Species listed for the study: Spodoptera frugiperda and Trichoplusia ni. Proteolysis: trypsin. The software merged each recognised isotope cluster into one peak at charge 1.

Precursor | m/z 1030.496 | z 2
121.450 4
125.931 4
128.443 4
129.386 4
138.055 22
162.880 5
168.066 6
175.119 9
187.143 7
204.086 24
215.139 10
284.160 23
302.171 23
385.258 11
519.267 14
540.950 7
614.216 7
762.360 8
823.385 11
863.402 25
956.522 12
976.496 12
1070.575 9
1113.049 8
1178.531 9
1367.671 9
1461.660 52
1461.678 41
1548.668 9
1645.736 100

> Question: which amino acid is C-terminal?
Arginine (R).

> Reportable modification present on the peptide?
No, nothing to report.

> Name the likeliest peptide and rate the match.
TLSLPSPGESDITAGDWTGR
Posterior probability: 0.99

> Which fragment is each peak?
175.119 (y1); 519.267 (y4); 762.360 (y7); 863.402 (y8); 976.496 (y9); 1178.531 (y11); 1461.660 (y14); 1548.668 (y15); 1645.736 (y16); 823.385 (y16²⁺); 215.139 (b2); 302.171 (b3); 284.160 (b3-H2O); 187.143 (a2)